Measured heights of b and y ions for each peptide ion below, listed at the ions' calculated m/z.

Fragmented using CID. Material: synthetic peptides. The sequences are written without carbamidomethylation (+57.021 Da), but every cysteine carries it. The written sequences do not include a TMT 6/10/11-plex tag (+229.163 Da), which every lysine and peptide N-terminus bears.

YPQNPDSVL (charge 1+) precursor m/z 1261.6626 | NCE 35
  393.234 : 11 b1
  490.286 : 1 b2
  530.282 : 6 y5
  618.345 : 13 b3
  644.325 : 4 y6
  732.388 : 48 b4
  829.441 : 5 b5
  869.436 : 61 y8
  944.468 : 100 b6
  1031.500 : 33 b7
  1130.568 : 79 b8

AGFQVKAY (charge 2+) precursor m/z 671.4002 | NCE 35
  301.207 : 13 b1
  358.229 : 9 b2
  505.297 : 16 b3
  545.345 : 95 b6²⁺
  580.863 : 100 b7²⁺
  610.376 : 30 y3
  633.356 : 28 b4
  709.445 : 19 y4
  732.424 : 21 b5
  837.503 : 17 y5
  984.572 : 9 y6
  1041.593 : 31 y7

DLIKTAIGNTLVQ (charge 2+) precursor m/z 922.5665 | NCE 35
  345.197 : 3 b1
  458.281 : 2 b2
  550.858 : 4 b6²⁺
  571.365 : 3 b3
  607.400 : 12 b7²⁺
  635.910 : 3 b8²⁺
  692.932 : 9 b9²⁺
  693.930 : 5 y11²⁺
  743.456 : 27 b10²⁺
  744.425 : 15 y7
  799.998 : 49 b11²⁺
  849.532 : 100 b12²⁺
  928.623 : 3 b4
  1029.671 : 2 b5
  1100.708 : 5 b6
  1213.792 : 10 b7
  1270.813 : 1 b8
  1273.768 : 2 y10
  1384.856 : 1 b9
  1499.936 : 2 y12

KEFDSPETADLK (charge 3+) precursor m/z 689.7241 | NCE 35
  358.739 : 7 b2²⁺
  376.276 : 7 y1
  432.273 : 3 b3²⁺
  489.360 : 100 y2
  501.787 : 2 y7²⁺
  533.303 : 13 b5²⁺
  581.829 : 3 b6²⁺
  587.428 : 2 b1
  604.387 : 10 y3
  646.350 : 18 b7²⁺
  675.424 : 12 y4
  676.351 : 2 y10²⁺
  696.874 : 4 b8²⁺
  732.393 : 6 b9²⁺
  776.472 : 10 y5
  789.906 : 42 b10²⁺
  846.448 : 5 b11²⁺
  905.514 : 3 y6
  978.566 : 5 b4
  1002.567 : 7 y7
  1065.598 : 4 b5
  1089.599 : 20 y8